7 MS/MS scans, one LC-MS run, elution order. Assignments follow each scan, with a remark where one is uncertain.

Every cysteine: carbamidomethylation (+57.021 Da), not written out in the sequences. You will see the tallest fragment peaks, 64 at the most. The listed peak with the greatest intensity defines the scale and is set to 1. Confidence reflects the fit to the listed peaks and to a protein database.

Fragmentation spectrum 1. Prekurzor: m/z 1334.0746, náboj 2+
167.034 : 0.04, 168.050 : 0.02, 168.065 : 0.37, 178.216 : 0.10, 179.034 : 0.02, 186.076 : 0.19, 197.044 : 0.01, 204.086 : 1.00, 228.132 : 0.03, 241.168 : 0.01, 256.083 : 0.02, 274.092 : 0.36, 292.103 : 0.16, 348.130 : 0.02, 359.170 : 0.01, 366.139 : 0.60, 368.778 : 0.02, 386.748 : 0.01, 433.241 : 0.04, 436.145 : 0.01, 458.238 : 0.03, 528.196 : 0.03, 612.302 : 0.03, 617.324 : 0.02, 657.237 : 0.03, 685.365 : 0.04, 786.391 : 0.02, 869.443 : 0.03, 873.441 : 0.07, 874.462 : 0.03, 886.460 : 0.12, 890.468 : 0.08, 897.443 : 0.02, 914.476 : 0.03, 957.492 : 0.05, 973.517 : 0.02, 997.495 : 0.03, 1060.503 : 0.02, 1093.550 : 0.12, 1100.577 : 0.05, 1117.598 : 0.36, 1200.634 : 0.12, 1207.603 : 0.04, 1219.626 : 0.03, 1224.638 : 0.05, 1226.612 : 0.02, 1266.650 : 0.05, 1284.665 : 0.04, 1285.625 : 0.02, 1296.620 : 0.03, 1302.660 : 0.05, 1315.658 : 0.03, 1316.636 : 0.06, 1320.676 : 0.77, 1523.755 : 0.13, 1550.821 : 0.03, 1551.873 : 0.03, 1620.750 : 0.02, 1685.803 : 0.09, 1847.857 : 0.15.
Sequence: VQPFN[Glycan:HexNAc3Hex4NeuAc1]VTQGK as its M+1 isotope
Posterior probability: 90%
Elemental formula: C109H176N18O58
Theoretical neutral mass: 2665.1376 Da
Matched intensity: 76%
Measured neutral mass: 2666.135 Da (M+1 peak)
Order not fixed by the main ion series: V1-Q2, P3-V6, T7-Q8, G9-K10
Annotation: 433.241 -> y(4); 890.468 -> y(8); 228.132 -> b(2); 685.365 -> b(6); 914.476 -> b(8); 873.441 -> y(8)-NH3; 897.443 -> b(8)-NH3; 168.065 -> HexNAc-2H2O oxonium; 186.076 -> HexNAc-H2O oxonium; 204.086 -> HexNAc oxonium; 274.092 -> NeuAc-H2O oxonium; 292.103 -> NeuAc oxonium; 366.139 -> HexHexNAc oxonium; 528.196 -> Hex2HexNAc oxonium; 657.237 -> HexHexNAcNeuAc oxonium; 1117.598 -> Y0; 1320.676 -> Y1; 1523.755 -> Y2; 1685.803 -> Y3; 1847.857 -> Y4; 359.170 -> internal-PFN; 458.238 -> internal-PFNV

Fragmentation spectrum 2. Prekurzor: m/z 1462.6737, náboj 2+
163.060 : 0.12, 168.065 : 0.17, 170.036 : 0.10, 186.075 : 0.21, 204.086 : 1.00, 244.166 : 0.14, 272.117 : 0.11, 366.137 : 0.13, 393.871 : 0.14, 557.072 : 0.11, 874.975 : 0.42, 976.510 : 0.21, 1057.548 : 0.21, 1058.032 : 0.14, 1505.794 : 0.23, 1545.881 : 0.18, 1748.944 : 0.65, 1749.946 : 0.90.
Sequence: no confident match
Measured neutral mass: 2923.333 Da

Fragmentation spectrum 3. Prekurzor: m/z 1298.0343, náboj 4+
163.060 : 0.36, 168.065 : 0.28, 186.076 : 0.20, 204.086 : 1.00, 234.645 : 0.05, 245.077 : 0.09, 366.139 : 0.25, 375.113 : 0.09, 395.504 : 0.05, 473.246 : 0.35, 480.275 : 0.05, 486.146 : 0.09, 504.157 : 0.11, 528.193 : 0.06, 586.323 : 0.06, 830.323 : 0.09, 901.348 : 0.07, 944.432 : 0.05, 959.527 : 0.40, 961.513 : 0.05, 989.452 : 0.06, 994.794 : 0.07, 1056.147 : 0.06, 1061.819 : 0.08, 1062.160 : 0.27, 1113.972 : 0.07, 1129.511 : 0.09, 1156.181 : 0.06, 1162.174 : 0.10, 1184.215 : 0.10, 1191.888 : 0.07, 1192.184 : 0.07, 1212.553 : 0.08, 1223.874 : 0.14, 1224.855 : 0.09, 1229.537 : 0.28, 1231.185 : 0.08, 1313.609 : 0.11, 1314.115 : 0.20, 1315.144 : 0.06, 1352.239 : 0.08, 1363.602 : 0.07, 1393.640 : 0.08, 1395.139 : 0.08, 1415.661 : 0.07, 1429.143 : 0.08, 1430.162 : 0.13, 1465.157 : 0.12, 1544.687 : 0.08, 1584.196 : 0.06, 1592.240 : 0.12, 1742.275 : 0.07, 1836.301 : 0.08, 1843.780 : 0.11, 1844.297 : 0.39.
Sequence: DGSDEPGTAACPNGSFHCTNTGYKPLYIPSNR, glycosylated (about 1705 Da of glycan, composition uncertain), taking the precursor as the M+1 isotope peak
Posterior probability: 90%
Measured neutral mass: 5188.108 Da
Annotation: 473.246 -> y(4); 586.323 -> y(5); 959.527 -> y(8); 480.275 -> y(8)++; 375.113 -> b(4); 504.157 -> b(5); 830.323 -> b(9); 901.348 -> b(10); 486.146 -> b(5)-H2O; 168.065 -> HexNAc-2H2O oxonium; 186.076 -> HexNAc-H2O oxonium; 204.086 -> HexNAc oxonium; 366.139 -> HexHexNAc oxonium; 528.193 -> Hex2HexNAc oxonium; 1229.537 -> Y1+++; 1742.275 -> Y0++; 1843.780 -> Y1++; 245.077 -> internal-DE

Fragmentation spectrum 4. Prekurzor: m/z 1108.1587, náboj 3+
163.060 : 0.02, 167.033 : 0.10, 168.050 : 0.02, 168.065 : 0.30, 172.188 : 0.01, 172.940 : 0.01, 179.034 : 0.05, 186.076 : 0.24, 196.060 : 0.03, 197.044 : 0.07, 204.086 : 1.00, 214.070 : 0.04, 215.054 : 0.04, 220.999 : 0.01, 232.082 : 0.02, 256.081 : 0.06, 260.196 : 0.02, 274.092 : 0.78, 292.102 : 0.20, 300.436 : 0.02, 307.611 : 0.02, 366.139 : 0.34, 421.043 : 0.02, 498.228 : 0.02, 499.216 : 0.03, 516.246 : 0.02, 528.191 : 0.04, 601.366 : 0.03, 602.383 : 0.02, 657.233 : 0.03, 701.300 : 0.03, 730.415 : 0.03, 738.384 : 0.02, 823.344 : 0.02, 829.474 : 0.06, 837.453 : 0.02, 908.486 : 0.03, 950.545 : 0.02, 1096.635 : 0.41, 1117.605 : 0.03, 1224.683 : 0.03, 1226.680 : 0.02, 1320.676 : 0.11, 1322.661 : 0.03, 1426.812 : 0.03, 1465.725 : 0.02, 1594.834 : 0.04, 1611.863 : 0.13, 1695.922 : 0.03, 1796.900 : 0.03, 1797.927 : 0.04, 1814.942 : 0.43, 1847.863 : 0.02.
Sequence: AN[Glycan:HexNAc3Hex5NeuAc1]TTQPGIVEGGQVLK
Posterior probability: 90%
Elemental formula: C134H224N24O72
Theoretical neutral mass: 3321.4604 Da
Matched intensity: 79%
Measured neutral mass: 3321.454 Da
Order not fixed by the main ion series: A1-N2, P6-I8, G11-V14, L15-K16
Annotation: 260.196 -> y(2); 601.366 -> y(6); 730.415 -> y(7); 829.474 -> y(8); 1096.635 -> y(11); 1224.683 -> y(12); 1426.812 -> y(14); 516.246 -> b(5); 498.228 -> b(5)-H2O; 499.216 -> b(5)-NH3; 168.065 -> HexNAc-2H2O oxonium; 186.076 -> HexNAc-H2O oxonium; 204.086 -> HexNAc oxonium; 274.092 -> NeuAc-H2O oxonium; 292.102 -> NeuAc oxonium; 366.139 -> HexHexNAc oxonium; 528.191 -> Hex2HexNAc oxonium; 657.233 -> HexHexNAcNeuAc oxonium; 1611.863 -> Y0; 1814.942 -> Y1

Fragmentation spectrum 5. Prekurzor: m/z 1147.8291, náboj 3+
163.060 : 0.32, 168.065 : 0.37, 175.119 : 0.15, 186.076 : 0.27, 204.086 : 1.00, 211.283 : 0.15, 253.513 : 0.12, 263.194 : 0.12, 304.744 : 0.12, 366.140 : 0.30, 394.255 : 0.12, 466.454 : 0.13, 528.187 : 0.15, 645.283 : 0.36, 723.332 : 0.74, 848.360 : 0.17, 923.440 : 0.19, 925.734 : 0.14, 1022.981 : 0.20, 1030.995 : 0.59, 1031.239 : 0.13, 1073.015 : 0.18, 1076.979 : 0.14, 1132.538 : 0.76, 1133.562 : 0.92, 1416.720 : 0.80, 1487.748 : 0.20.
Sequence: N[Glycan:HexNAc2Hex6]ESDKAPWPLSLPGCPHR as its M+2 isotope
Posterior probability: 90%
Elemental formula: C142H223N29O67S
Theoretical neutral mass: 3438.4655 Da
Matched intensity: 67%
Measured neutral mass: 3440.465 Da (M+2 peak)
Order not fixed by the main ion series: N1-K5, P7-L10, S11-L12, P13-H17
Annotation: 175.119 -> y(1); 723.332 -> y(6); 923.440 -> y(8); 1416.720 -> y(12); 1487.748 -> y(13); 645.283 -> b(6); 168.065 -> HexNAc-2H2O oxonium; 186.076 -> HexNAc-H2O oxonium; 204.086 -> HexNAc oxonium; 366.140 -> HexHexNAc oxonium; 528.187 -> Hex2HexNAc oxonium; 1030.995 -> Y0++; 1132.538 -> Y1++

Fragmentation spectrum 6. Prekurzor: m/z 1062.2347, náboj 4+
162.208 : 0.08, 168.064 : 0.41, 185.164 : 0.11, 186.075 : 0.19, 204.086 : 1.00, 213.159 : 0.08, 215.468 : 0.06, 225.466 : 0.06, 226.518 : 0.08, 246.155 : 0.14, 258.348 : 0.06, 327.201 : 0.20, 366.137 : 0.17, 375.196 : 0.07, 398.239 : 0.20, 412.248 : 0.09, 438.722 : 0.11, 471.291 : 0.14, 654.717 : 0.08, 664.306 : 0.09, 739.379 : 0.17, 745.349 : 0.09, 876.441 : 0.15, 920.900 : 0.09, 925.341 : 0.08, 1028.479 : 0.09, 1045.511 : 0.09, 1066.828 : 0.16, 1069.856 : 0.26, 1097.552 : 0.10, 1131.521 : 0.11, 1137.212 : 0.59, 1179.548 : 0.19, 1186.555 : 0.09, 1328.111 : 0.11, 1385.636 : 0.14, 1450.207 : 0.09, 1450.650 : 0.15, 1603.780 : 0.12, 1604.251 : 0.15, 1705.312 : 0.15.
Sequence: VLNAIEDNGLKNSTFTYFTSDHGGHLEAR plus an N-glycan near 1038 Da; its composition is open, taking the precursor as the M+1 isotope peak
Posterior probability: 90%
Measured neutral mass: 4244.910 Da
Annotation: 246.155 -> y(2); 375.196 -> y(3); 739.379 -> y(7); 876.441 -> y(8); 438.722 -> y(8)++; 1179.548 -> y(11); 745.349 -> y(13)++; 213.159 -> b(2); 327.201 -> b(3); 398.239 -> b(4); 185.164 -> a(2); 168.064 -> HexNAc-2H2O oxonium; 186.075 -> HexNAc-H2O oxonium; 204.086 -> HexNAc oxonium; 366.137 -> HexHexNAc oxonium; 1137.212 -> Y1+++; 1603.780 -> Y0++; 1705.312 -> Y1++

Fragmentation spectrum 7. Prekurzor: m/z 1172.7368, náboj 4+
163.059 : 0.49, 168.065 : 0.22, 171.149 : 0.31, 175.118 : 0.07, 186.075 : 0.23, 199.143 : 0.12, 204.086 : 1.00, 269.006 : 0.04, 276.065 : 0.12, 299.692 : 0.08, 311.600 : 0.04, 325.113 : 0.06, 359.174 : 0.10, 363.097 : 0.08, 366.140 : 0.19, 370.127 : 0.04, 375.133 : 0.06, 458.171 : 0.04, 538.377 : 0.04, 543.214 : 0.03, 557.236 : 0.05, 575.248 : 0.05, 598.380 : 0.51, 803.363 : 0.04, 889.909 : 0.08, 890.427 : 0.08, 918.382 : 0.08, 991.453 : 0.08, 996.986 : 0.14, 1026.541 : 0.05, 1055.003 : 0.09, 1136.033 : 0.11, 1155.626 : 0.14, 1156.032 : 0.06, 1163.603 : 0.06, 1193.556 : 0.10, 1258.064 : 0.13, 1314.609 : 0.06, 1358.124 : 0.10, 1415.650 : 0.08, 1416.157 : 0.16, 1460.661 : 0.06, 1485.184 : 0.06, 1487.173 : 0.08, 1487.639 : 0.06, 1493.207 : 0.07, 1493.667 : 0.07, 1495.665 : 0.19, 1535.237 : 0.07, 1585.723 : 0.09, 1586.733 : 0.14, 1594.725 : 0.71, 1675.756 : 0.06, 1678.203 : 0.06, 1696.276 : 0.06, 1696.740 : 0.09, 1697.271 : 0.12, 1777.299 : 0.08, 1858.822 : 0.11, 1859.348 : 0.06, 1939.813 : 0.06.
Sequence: VVCDSLEDYDTLGTLCN[Glycan:HexNAc2Hex8]STEDGPIRR
Posterior probability: 90%
Elemental formula: C186H303N37O98S2
Theoretical neutral mass: 4686.9305 Da
Matched intensity: 53%
Measured neutral mass: 4686.918 Da
Order not fixed by the main ion series: D4-E7, Y9-D21, G22-R25
Annotation: 175.118 -> y(1); 598.380 -> y(5); 299.692 -> y(5)++; 199.143 -> b(2); 359.174 -> b(3); 803.363 -> b(7); 918.382 -> b(8); 543.214 -> b(5)-H2O; 171.149 -> a(2); 168.065 -> HexNAc-2H2O oxonium; 186.075 -> HexNAc-H2O oxonium; 204.086 -> HexNAc oxonium; 366.140 -> HexHexNAc oxonium; 1493.207 -> Y0++; 1594.725 -> Y1++; 1696.276 -> Y2++; 1777.299 -> Y3++; 276.065 -> internal-CD; 363.097 -> internal-CDS; 375.133 -> internal-VCD

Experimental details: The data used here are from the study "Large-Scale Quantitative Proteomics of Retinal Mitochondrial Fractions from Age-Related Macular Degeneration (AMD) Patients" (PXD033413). The sample comes from Homo sapiens. Label-free quantitative proteomics of organelle (mitochondria)-enriched fractions of retinal pigment epithelium from human donor eyes, comparing donors without AMD (Minnesota Grading System stage 1) with donors with early AMD (stage 2). The aim is to find dysregulation of the RPE mitochondrial proteome during the transition from healthy aging to early AMD. Conditions of this sample: material: retinal pigment epithelium, organelle-enriched fraction; clinical group: no AMD (Minnesota Grading System stage 1). The protease here was trypsin. The peptides were measured on Orbitrap Fusion Lumos.